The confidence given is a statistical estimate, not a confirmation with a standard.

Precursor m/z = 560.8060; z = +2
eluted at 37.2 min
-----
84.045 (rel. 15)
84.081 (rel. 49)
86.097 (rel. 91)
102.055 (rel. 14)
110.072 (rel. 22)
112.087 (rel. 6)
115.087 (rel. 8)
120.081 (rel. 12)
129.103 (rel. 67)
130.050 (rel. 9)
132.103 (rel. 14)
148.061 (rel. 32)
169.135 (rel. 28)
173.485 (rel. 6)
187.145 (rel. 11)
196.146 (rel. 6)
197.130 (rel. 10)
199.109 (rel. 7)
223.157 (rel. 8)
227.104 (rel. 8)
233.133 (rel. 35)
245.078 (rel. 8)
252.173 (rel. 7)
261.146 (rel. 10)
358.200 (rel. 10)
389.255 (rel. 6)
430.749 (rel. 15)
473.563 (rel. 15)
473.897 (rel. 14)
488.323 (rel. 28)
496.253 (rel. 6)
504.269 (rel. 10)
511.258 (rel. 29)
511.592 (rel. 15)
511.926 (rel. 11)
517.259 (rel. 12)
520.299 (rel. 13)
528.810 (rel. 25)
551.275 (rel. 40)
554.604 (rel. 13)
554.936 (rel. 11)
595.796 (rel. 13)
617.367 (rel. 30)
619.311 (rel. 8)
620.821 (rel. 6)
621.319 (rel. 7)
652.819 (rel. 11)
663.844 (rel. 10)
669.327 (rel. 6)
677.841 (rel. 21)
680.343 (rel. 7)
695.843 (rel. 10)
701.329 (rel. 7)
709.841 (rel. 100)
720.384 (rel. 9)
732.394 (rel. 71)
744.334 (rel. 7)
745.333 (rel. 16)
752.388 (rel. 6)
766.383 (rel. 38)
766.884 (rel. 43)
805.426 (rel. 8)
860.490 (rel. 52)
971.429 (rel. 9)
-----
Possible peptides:
- M(+15.99)LKDEVRTL, very strong
Chemical formula: C47H85N13O16S
Calculated monoisotopic mass: 1119.5958 Da
Intensity explained: 37%
Bonds covered: 6 of 8
Residues whose order the peaks leave open: M1-L2, R7-T8
Peak assignments: 132.103 -> y1, 389.255 -> y3, 488.323 -> y4, 617.367 -> y5, 732.394 -> y6, 860.490 -> y7, 430.749 -> y7++, 197.130 -> b2-CH4SO, 233.133 -> a2, 528.810 -> precursor-CH4SO++, 84.045 -> imm. E-H2O, 84.081 -> imm. K-NH3, 86.097 -> imm. L/I, 102.055 -> imm. E, 112.087 -> imm. R-NH3

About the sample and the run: This one is from Homo sapiens. Conditions of this sample: run type: fraction series; strain: SK-N-MC expressing HLA-A*02:01; material: cells; health: Ewing sarcoma; treatment: interferon gamma; dose: 100 IU/mL; time: 24 h; extract: HLA class I peptides (bb7.2 immunoprecipitation); fraction: 7. Data were acquired on peptides that had not been treated with a protease. MS/MS on Orbitrap Fusion, fragmentation by HCD.